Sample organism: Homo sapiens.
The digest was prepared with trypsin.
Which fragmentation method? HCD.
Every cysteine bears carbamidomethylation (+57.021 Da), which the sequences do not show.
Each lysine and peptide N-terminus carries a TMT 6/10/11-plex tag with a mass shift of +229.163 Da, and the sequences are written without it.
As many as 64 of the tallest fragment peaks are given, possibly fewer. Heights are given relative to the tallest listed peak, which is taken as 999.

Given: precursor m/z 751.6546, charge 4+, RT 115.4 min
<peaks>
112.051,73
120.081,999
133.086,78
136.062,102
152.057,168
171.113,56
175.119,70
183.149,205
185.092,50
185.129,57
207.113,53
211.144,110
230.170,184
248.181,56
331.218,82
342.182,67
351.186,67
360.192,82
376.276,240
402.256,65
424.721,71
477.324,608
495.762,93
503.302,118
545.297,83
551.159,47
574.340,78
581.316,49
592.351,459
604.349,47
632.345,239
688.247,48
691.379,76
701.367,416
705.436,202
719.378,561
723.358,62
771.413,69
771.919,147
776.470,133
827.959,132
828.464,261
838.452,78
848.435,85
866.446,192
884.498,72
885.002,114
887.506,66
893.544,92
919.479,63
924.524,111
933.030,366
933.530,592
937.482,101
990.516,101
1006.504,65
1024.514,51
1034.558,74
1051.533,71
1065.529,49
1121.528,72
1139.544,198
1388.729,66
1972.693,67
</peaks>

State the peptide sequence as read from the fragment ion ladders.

In neutral form, the 4+ precursor at m/z 751.6546 has a mass of 3002.589 Da.

y series from the C-terminal end, starting value H2O + H+ (19.018):
y1 376.276: +357.258 = K(+229.16)
y2 477.324: +101.048 = T
y3 592.351: +115.027 = D
y4 705.436: +113.085 = L/I
y5 776.470: +71.034 = A
How far from the last y ion to MH+? 2227.13 = an unresolved gap

b series, read from the N-terminus, beginning at a proton (1.007):
b1 331.218: +330.211 = T with the terminal +229.16
b2 402.256: +71.038 = A
b3 503.302: +101.046 = T
b4 632.345: +129.043 = E
b5 719.378: +87.033 = S
b6 866.446: +147.068 = F
b7 937.482: +71.036 = A
b8 1024.514: +87.032 = S
b9 1139.544: +115.030 = D

Between the cleavages of b 1139.544 and y 776.470, by the precursor mass: 1088.59 = an unresolved gap

So far the sequence reads TATESFASD<gap 1088.59>ALDTK, with masses in place of the unread parts. Any L could be I.

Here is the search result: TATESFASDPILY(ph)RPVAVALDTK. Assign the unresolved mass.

The gap of 1088.59 is PILY(ph)RPVAV, calculated 1088.578.
Total: 3002.577 Da calculated, 3002.589 Da from the precursor.

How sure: firm, 99%
Fragment assignments:
imm. F 120.081
int(VA) 171.113
int(PI-CO) 183.149
int(AL) 185.129
int(PI) 211.144
whole tag 230.170
b1 331.218
y1 376.276
b2 402.256
y2 477.324
b3 503.302
y3-H2O 574.340
y3 592.351
a4 604.349
b4 632.345
a5 691.379
b5-H2O 701.367
y4 705.436
b5 719.378
int(PILY(ph)R) 723.358
y11 2+ 771.413
y5 776.470
y12 2+ 827.959
y12 2+ M+1 828.464
a6 838.452
b6-H2O 848.435
b6 866.446
y13 2+ 884.498
y13 2+ M+1 885.002
b7-H2O 919.479
y14 2+ 933.030
y14 2+ M+1 933.530
b7 937.482
b8-H2O 1006.504
b8 1024.514
b9-H2O 1121.528
b9 1139.544